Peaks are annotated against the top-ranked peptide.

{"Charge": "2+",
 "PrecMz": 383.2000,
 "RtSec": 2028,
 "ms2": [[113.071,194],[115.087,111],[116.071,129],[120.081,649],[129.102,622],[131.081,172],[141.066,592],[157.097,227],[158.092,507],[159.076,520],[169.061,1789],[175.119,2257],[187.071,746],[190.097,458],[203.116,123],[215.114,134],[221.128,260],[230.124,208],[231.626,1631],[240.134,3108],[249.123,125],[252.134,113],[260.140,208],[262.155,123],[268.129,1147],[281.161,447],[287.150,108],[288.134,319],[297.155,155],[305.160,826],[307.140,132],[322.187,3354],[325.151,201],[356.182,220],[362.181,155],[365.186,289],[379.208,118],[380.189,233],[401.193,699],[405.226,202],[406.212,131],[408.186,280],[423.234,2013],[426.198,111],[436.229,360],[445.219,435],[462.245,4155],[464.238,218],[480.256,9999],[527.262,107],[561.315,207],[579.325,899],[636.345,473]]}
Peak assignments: 120.08 = Imm-F, 129.10 = int(GV-CO), 157.10 = int(GV), 158.09 = y1-NH3, 159.08 = a2, 169.06 = b2-H2O, 175.12 = y1, 187.07 = b2, 221.13 = int(TF-CO), 231.63 = y4-H2O^2, 249.12 = int(TF), 268.13 = b3-H2O, 281.16 = y5-H2O^2, 305.16 = y2-NH3, 322.19 = y2, 325.15 = b4-H2O, 405.23 = y3-H2O, 406.21 = y3-NH3, 423.23 = y3, 426.20 = b5-H2O, 462.25 = y4-H2O, 480.26 = y4, 561.32 = y5-H2O, 579.33 = y5, 636.35 = y6
Best hit: EGVGTFR (confidence 0.90)
Modified residues: none
Calculated mass: 764.3817 Da
Precursor mass error: +4.9 ppm
Share of listed intensity explained: 78%
Bond coverage: 6 of 6
Source protein: Retinaldehyde-binding protein 1 (RLBP1, P12271)
Species: Homo sapiens
Neutral mass: 764.385 Da
Order taken from the database: none

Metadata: The sample originates from Homo sapiens. The fragmentation method was HCD.